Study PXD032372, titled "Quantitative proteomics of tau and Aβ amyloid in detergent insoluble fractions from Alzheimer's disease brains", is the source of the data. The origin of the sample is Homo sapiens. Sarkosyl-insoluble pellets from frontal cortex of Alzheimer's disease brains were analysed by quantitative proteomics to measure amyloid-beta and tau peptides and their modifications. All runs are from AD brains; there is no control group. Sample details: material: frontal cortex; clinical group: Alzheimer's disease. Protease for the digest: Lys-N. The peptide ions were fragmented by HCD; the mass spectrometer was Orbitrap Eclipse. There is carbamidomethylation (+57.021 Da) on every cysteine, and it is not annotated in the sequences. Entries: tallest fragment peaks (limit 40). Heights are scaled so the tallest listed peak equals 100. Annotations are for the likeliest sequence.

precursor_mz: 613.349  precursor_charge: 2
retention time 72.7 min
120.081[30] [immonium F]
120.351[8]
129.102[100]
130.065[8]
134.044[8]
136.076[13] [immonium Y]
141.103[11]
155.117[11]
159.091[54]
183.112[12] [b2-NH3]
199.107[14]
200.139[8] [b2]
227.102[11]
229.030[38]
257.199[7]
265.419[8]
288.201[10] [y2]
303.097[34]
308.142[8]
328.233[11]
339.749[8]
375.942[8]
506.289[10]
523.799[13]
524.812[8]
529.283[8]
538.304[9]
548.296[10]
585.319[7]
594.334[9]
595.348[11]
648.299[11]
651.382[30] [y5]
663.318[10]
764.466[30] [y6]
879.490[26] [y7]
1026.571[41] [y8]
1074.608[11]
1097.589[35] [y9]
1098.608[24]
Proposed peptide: KAFDITYVRL
Assignment confidence: very strong, 99%
Modified residues: none; Chemical formula: C58H92N14O15; Calculated monoisotopic mass: 1224.6867 Da; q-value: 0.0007; Source protein: Laminin subunit gamma-1 (LAMC1, P11047); Position in protein: 141-150; Organism: Homo sapiens; Observed mass: 1224.683 Da